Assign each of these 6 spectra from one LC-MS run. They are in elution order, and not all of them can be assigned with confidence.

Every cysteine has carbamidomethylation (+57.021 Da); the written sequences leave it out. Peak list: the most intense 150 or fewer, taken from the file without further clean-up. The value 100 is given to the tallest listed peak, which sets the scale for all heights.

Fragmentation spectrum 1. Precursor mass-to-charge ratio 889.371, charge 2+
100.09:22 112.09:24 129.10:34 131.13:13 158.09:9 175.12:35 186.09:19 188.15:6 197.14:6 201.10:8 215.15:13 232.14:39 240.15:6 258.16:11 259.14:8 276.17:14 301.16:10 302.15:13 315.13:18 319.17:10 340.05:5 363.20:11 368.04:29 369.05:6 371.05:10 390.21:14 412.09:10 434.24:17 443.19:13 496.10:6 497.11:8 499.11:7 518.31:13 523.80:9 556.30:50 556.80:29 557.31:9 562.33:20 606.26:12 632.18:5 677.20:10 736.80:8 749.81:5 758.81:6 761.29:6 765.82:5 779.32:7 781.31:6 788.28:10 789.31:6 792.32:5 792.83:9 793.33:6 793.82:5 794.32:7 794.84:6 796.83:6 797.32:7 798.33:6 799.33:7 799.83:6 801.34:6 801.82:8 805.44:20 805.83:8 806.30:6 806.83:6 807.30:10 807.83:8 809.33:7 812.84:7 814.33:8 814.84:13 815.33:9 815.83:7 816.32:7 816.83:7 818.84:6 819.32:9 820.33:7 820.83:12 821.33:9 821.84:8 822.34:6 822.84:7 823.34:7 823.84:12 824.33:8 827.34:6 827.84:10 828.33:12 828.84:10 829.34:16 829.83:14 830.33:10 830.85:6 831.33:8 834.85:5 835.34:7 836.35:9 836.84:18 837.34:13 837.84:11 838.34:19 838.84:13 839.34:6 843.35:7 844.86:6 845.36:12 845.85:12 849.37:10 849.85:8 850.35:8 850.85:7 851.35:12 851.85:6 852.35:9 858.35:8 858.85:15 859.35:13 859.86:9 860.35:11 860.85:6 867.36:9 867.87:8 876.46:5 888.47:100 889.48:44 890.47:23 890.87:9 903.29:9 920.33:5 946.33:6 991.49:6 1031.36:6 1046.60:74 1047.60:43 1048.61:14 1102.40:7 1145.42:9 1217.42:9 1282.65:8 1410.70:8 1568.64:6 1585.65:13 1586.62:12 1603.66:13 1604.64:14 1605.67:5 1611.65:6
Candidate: NAEQYKDQADKASTR + an iron(III) ion in place of three protons (+52.911 Da) (site open) 90%
Fragment ions: [(175.12, "y1"), (368.04, "b3"), (112.09, "imm R-NH3"), (562.33, "y5"), (186.09, "b2"), (434.24, "y4"), (276.17, "y2"), (823.84, "y14-NH3++"), (363.20, "y3"), (258.16, "y2-H2O"), (158.09, "a2"), (259.14, "y2-NH3"), (1282.65, "y11"), (1410.70, "y12"), (796.83, "y13++"), (991.49, "y9"), (369.05, "b3 13C"), (496.10, "b4"), (340.05, "a3"), (876.46, "y8")]

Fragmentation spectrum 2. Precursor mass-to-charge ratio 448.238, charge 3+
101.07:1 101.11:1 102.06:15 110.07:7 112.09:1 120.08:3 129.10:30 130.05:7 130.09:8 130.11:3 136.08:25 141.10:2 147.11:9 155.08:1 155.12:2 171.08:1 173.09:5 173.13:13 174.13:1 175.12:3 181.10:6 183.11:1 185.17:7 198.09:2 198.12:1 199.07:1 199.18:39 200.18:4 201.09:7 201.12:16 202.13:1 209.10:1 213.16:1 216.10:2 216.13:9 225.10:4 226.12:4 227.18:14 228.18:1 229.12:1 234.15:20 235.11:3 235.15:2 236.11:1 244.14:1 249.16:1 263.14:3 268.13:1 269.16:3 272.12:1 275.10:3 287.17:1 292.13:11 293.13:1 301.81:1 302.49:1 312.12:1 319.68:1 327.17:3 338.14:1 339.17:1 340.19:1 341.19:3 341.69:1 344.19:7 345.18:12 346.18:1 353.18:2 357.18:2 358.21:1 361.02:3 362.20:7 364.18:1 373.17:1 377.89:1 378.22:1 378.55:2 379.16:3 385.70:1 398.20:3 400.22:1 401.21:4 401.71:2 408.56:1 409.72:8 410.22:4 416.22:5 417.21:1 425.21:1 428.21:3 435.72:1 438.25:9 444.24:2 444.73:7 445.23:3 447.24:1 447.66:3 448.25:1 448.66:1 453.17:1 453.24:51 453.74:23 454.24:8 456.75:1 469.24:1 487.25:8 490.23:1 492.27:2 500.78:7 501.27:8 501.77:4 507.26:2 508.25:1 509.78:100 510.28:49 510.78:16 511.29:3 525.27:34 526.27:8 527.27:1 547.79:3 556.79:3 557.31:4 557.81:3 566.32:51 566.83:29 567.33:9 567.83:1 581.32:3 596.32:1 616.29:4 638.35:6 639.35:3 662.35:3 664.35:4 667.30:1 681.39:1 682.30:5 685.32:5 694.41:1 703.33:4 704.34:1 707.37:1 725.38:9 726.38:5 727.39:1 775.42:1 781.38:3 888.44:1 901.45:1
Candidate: no peptide assigned

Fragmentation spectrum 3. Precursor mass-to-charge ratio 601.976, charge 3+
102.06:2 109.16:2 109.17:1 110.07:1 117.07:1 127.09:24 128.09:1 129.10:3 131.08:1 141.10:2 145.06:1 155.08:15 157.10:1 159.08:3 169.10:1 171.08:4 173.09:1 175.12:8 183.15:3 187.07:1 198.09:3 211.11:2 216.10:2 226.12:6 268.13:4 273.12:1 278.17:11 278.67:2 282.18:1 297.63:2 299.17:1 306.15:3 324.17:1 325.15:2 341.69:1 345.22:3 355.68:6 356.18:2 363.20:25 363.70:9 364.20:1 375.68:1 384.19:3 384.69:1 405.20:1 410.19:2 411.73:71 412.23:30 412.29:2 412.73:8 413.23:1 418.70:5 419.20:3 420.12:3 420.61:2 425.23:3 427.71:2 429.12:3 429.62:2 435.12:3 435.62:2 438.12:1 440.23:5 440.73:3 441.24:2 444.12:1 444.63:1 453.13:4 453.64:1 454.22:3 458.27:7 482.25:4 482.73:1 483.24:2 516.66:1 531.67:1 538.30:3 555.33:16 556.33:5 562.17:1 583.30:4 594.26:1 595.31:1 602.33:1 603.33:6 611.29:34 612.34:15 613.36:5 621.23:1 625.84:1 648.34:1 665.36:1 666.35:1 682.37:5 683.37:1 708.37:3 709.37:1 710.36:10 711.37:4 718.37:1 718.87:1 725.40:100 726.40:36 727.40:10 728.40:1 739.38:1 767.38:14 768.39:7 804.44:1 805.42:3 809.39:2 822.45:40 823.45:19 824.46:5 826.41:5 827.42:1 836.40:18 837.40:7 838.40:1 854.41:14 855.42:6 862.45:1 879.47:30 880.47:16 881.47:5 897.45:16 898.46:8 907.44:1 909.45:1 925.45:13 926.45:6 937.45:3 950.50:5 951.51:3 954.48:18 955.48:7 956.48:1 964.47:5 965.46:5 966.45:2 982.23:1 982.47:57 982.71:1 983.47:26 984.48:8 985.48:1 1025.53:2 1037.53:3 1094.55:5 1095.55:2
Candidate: no confident match

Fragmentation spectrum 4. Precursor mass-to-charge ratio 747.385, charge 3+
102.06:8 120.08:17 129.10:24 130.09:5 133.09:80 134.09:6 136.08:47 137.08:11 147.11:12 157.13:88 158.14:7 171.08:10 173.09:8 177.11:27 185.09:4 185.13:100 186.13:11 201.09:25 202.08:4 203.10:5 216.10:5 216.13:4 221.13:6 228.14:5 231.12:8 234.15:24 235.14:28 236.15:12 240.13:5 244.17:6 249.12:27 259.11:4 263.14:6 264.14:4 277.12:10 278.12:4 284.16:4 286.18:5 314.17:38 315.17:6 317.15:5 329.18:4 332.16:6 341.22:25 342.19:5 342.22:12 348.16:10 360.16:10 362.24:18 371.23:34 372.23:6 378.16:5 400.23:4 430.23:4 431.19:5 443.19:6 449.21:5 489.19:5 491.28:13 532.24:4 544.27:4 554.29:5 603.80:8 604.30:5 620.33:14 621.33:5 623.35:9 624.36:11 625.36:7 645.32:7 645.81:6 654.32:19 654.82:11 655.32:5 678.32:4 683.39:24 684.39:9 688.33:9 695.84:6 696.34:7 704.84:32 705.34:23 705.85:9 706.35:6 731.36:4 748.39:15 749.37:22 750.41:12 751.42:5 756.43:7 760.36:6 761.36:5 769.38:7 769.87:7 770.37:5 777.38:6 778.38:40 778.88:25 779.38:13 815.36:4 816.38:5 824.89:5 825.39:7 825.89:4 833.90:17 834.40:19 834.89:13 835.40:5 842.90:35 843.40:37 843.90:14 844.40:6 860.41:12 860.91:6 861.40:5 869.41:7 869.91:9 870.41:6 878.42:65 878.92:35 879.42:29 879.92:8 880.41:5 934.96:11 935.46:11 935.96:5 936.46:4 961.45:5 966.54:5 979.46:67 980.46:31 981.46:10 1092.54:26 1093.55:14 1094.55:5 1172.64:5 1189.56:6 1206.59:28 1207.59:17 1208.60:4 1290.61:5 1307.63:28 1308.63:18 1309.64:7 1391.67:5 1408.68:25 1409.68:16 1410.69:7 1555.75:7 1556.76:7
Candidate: QTVEFLLTKNANANAFNESK isolated at M+1 45%; or other 55%
Fragment ions: [(704.84, "y13++"), (1307.63, "y12"), (1408.68, "y13"), (129.10, "y1-H2O"), (234.15, "y2"), (705.34, "y13++ 13C"), (654.32, "y12++"), (1308.63, "y12 13C"), (120.08, "imm F"), (1409.68, "y13 13C"), (147.11, "y1"), (654.82, "y12++ 13C"), (705.85, "y13++ 13C2"), (173.09, "y3-H2O++"), (102.06, "imm E"), (1410.69, "y13 13C2"), (1309.64, "y12 13C2"), (645.32, "y12-H2O++"), (696.34, "y13-H2O++ 13C"), (706.35, "y13++ 13C3"), (695.84, "y13-H2O++"), (645.81, "y12-NH3++"), (130.09, "y1-NH3"), (1290.61, "y12-NH3"), (1391.67, "y13-NH3"), (655.32, "y12++ 13C2"), (329.18, "b3"), (216.13, "y2-H2O")]

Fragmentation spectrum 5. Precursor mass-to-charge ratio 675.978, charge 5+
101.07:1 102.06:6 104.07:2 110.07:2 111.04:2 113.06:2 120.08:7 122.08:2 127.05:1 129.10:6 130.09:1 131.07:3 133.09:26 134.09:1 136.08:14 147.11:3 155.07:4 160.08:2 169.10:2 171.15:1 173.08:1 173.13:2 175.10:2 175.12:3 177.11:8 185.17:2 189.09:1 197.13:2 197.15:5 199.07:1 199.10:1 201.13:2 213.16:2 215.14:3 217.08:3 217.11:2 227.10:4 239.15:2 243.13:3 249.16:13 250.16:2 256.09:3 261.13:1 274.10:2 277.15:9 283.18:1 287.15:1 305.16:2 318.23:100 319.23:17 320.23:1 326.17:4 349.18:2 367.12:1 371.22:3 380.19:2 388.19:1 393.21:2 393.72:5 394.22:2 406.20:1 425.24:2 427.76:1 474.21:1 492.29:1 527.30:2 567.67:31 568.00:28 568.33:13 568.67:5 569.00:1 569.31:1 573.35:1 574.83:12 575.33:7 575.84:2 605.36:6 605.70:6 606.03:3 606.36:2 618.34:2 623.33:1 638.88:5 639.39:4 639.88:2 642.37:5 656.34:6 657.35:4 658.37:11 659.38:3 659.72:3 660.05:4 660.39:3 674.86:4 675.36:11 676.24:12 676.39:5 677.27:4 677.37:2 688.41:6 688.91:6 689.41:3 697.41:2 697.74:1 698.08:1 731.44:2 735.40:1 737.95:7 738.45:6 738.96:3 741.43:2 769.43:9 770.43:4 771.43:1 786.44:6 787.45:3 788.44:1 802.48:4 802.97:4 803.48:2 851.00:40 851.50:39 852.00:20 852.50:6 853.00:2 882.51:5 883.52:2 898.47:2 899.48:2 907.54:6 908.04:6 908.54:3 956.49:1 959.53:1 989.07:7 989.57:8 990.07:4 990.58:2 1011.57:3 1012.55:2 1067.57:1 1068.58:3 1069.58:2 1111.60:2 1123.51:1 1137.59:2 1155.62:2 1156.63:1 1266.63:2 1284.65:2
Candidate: LYLHELLEGSEIYLPEVVKPPRNPELVAR isolated at M+2 99%
Bond coverage: 18 of 28
Fragment ions: [(851.00, "y15++"), (851.50, "y15++ 13C"), (567.67, "y15+++"), (568.00, "y15+++ 13C"), (852.00, "y15++ 13C2"), (136.08, "imm Y"), (568.33, "y15+++ 13C2"), (249.16, "a2"), (574.83, "y10++"), (769.43, "b6"), (277.15, "b2"), (989.57, "y17++ 13C"), (575.33, "y10++ 13C"), (989.07, "y17++"), (737.95, "y13++"), (908.04, "y16++ 13C"), (852.50, "y15++ 13C3"), (605.36, "y16+++"), (605.70, "y16+++ 13C"), (688.91, "y12++ 13C"), (656.34, "b5"), (907.54, "y16++"), (102.06, "imm E"), (688.41, "y12++"), (738.45, "y13++ 13C"), (882.51, "b7"), (568.67, "y15+++ 13C3"), (638.88, "y11++"), (770.43, "b6 13C"), (639.39, "y11++ 13C"), (326.17, "PEV internal"), (657.35, "b5 13C"), (990.07, "y17++ 13C2"), (227.10, "PE internal"), (802.48, "y14++"), (243.13, "EL internal"), (215.14, "EL-CO internal"), (217.08, "SE internal"), (908.54, "y16++ 13C2"), (606.03, "y16+++ 13C2"), (175.12, "y1"), (1068.58, "b9"), (1011.57, "b8"), (689.41, "y12++ 13C2"), (738.96, "y13++ 13C2"), (606.36, "y16+++ 13C3"), (1155.62, "b10"), (575.84, "y10++ 13C2"), (1137.59, "b10-H2O"), (883.52, "b7 13C"), (110.07, "imm H"), (1284.65, "b11"), (250.16, "a2 13C"), (741.43, "a6"), (380.19, "LHE internal"), (639.88, "y11++ 13C2"), (1069.58, "b9 13C"), (527.30, "b4"), (990.58, "y17++ 13C3"), (425.24, "PEVV internal"), (697.41, "y18+++"), (213.16, "LV internal"), (185.17, "LV-CO internal"), (1266.63, "b11-H2O"), (698.08, "y18+++ 13C2"), (388.19, "EIY-H2O internal"), (697.74, "y18+++ 13C"), (492.29, "y13+++"), (569.31, "b10-H2O++"), (1156.63, "b10 13C"), (189.09, "SE-CO internal"), (199.07, "SE-H2O internal"), (771.43, "b6 13C2"), (788.44, "y21+++"), (406.20, "EIY internal")]

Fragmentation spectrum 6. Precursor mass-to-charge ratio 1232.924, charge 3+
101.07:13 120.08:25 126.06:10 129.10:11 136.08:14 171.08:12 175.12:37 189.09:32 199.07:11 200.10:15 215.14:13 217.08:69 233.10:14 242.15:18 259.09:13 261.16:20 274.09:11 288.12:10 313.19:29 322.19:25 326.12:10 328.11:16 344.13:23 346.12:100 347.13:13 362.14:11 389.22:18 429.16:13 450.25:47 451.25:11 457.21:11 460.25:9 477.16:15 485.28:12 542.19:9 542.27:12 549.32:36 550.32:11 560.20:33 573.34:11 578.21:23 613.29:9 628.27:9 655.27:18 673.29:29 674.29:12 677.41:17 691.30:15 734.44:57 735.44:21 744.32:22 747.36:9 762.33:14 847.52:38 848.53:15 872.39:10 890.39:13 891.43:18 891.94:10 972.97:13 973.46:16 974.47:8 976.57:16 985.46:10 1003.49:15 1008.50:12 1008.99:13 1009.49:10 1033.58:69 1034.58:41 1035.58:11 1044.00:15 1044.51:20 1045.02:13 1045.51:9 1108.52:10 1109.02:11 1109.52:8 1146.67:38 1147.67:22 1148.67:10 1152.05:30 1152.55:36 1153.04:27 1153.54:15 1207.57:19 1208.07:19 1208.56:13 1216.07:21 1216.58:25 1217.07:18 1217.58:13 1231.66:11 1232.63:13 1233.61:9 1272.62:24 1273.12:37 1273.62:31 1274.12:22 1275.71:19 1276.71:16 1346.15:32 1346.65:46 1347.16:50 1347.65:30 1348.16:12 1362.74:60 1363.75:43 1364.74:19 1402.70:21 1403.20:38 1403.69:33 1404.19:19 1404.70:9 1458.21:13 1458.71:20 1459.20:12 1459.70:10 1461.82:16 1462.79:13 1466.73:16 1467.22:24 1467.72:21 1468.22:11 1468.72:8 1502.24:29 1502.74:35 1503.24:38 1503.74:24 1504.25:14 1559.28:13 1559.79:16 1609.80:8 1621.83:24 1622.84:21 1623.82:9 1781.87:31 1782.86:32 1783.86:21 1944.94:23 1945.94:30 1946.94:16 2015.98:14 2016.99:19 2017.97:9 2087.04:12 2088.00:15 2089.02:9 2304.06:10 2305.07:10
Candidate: SEEMTLAQLFLQSEAAYCCVSELGELGKVQFR isolated at M+3 99%
Bond coverage: 30 of 31
Fragment ions: [(346.12, "b3"), (217.08, "b2"), (1033.58, "y9"), (1362.74, "y12"), (734.44, "y6"), (1347.16, "y23++ 13C2"), (450.25, "y3"), (1346.65, "y23++ 13C"), (1363.75, "y12 13C"), (1034.58, "y9 13C"), (1503.24, "y26++ 13C2"), (847.52, "y7"), (1403.20, "y24++ 13C"), (1146.67, "y10"), (1273.12, "y22++ 13C"), (175.12, "y1"), (1152.55, "y20++ 13C"), (549.32, "y4"), (1502.74, "y26++ 13C"), (1403.69, "y24++ 13C2"), (560.20, "b5-H2O"), (1346.15, "y23++"), (189.09, "a2"), (1782.86, "y15 13C"), (1781.87, "y15"), (1273.62, "y22++ 13C2"), (1945.94, "y16 13C"), (1152.05, "y20++"), (313.19, "LAQ internal"), (673.29, "b6-H2O"), (1502.24, "y26++"), (1153.04, "y20++ 13C2"), (322.19, "y2"), (1216.58, "y21++ 13C"), (120.08, "imm F"), (1503.74, "y26++ 13C3"), (1272.62, "y22++"), (1621.83, "y14"), (1467.22, "y25++ 13C"), (578.21, "b5"), (344.13, "EMT-H2O internal"), (1944.94, "y16"), (1147.67, "y10 13C"), (1274.12, "y22++ 13C3"), (744.32, "b7-H2O"), (1783.86, "y15 13C2"), (1402.70, "y24++"), (1622.84, "y14 13C"), (1216.07, "y21++"), (1467.72, "y25++ 13C2"), (735.44, "y6 13C"), (1044.51, "y18++ 13C"), (261.16, "LF internal"), (1458.71, "y25-NH3++ 13C"), (2016.99, "y17 13C"), (1404.19, "y24++ 13C3"), (1208.07, "y21-NH3++ 13C"), (1275.71, "y11"), (1207.57, "y21-NH3++"), (389.22, "QLF internal"), (891.43, "y15++"), (242.15, "QL internal"), (677.41, "y5"), (1461.82, "y13"), (328.11, "b3-H2O"), (976.57, "y8"), (1276.71, "y11 13C"), (1946.94, "y16 13C2"), (1466.73, "y25++"), (848.53, "y7 13C"), (1044.00, "y18++"), (200.10, "AQ internal"), (477.16, "b4"), (1003.49, "b9"), (1153.54, "y20++ 13C3"), (691.30, "b6"), (136.08, "imm Y"), (233.10, "MT internal"), (762.33, "b7"), (2015.98, "y17"), (215.14, "TL internal"), (1458.21, "y25-NH3++"), (1208.56, "y21-NH3++ 13C2"), (347.13, "b3 13C"), (890.39, "b8"), (972.97, "y16++"), (1045.02, "y18++ 13C2"), (101.07, "imm Q"), (259.09, "EE internal"), (1459.20, "y25-NH3++ 13C2"), (1008.50, "y17++"), (674.29, "b6-H2O 13C"), (2087.04, "y18"), (550.32, "y4 13C"), (199.07, "b2-H2O"), (1035.58, "y9 13C2"), (1109.02, "y19++ 13C"), (1468.22, "y25++ 13C3"), (362.14, "EMT internal"), (451.25, "y3 13C"), (872.39, "b8-H2O"), (288.12, "SEA internal"), (1459.70, "y25-NH3++ 13C3"), (1148.67, "y10 13C2"), (1108.52, "y19++"), (985.46, "b9-H2O"), (891.94, "y15++ 13C"), (460.25, "AQLF internal"), (1109.52, "y19++ 13C2")]

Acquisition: The study's record names Homo sapiens and Mus musculus. Sample conditions: strain: SH-SY5Y; material: SH-SY5Y cells differentiated into neurons; genotype: wild type; treatment: anti-sacsin immunoprecipitation; extract: sacsin immunoprecipitation eluate; method: Q Exactive HF. Peptides were generated by digestion with trypsin. Acquired with HCD fragmentation.